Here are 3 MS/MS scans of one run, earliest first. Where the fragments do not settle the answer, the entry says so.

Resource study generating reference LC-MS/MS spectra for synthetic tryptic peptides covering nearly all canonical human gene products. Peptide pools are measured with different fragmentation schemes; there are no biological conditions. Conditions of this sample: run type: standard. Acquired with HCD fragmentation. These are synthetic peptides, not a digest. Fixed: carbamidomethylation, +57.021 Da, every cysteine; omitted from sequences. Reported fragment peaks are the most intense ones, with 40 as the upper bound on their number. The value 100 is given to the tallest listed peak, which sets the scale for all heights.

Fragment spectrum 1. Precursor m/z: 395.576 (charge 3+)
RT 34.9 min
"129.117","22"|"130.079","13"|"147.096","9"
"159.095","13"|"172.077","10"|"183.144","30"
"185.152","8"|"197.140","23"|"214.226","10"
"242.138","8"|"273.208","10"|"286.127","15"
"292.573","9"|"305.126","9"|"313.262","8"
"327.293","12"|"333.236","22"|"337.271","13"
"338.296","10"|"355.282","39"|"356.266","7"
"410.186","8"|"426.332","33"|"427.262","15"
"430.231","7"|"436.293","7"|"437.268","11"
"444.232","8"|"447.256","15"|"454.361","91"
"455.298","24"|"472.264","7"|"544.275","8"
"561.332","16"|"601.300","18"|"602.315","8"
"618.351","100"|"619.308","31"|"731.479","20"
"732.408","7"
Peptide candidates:
#1 KIIVLGNNWK: 0.60
Peak annotations: 472.26: y8 2+

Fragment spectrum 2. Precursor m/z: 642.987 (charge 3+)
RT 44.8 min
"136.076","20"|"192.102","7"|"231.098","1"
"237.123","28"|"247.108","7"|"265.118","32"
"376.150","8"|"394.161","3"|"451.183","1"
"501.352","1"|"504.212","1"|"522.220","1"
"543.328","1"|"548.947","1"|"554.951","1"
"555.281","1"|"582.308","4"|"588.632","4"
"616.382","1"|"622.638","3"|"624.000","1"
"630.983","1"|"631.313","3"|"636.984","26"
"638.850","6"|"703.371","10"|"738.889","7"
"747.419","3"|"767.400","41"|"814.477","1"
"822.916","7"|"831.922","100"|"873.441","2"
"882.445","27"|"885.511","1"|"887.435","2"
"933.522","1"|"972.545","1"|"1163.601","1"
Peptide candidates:
#1 YTEGAELTESVMDVVRK: 0.99
Peak annotations: 501.35: y4, 616.38: y5, 747.42: y6, 933.52: y8, 1163.60: y10, 582.31: y10 2+, 638.85: y11 2+, 703.37: y12 2+, 738.89: y13 2+, 767.40: y14 2+, 831.92: y15 2+, 554.95: y15 3+, 882.45: y16 2+, 588.63: y16 3+, 265.12: b2, 394.16: b3, 451.18: b4, 522.22: b5, 822.92: y15-H2O 2+, 873.44: y16-H2O 2+, 247.11: b2-H2O, 376.15: b3-H2O, 504.21: b5-H2O, 237.12: a2, 636.98: parent-H2O 3+, 231.10: int. TE, 136.08: imm(Y), 555.28: y15 3+ 13C

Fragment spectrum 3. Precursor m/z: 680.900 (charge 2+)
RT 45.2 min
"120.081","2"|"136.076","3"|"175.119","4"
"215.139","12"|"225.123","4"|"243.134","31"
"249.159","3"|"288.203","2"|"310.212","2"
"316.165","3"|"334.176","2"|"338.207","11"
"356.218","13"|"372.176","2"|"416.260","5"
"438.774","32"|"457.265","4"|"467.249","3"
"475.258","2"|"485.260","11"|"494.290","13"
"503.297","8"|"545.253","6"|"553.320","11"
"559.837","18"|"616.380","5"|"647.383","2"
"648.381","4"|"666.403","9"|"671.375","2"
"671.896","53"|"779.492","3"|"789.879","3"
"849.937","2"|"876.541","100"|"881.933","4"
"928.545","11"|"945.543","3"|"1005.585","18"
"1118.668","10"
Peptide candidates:
#1 ELLEPILHQLR: 0.99
Peak annotations: 175.12: y1, 288.20: y2, 416.26: y3, 553.32: y4, 666.40: y5, 779.49: y6, 876.54: y7, 438.77: y7 2+, 1005.59: y8, 503.30: y8 2+, 1118.67: y9, 559.84: y9 2+, 616.38: y10 2+, 243.13: b2, 356.22: b3, 485.26: b4, 945.54: b8, 494.29: y8-H2O 2+, 225.12: b2-H2O, 338.21: b3-H2O, 467.25: b4-H2O, 215.14: a2, 457.27: a4, 671.90: parent-H2O 2+